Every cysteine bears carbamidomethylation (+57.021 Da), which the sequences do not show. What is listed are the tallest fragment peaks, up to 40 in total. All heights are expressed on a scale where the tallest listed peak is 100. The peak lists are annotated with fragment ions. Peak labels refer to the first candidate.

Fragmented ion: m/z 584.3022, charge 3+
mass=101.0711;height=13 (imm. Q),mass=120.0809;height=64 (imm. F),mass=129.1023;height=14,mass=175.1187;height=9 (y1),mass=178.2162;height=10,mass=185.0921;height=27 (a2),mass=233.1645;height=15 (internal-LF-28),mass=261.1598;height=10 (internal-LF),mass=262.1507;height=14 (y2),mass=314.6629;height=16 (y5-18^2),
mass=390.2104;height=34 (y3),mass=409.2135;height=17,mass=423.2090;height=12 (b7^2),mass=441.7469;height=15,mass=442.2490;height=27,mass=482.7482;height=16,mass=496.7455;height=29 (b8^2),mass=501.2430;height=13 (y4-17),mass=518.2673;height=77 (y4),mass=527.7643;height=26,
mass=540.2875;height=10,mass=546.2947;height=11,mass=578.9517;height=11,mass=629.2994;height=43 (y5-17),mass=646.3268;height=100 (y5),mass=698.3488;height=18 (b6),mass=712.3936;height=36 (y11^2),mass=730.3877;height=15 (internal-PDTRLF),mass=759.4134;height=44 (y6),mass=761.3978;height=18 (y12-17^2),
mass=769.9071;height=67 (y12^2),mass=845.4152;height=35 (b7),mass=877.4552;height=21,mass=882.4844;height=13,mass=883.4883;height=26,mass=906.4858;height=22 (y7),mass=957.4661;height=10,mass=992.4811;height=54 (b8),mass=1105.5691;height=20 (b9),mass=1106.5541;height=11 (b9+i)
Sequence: DPDTRLFFLQQQSR
Certainty: 99%
Other contenders: nothing close
Chemical formula: C77H119N23O24
Bond coverage: 10 of 13
Order not shown by the fragments: D1-P2, T4-L6

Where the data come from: Sample details: run type: standard; material: synthetic tryptic peptide pool. These are HCD spectra acquired on Orbitrap Fusion ETD. The sample consists of synthetic peptides.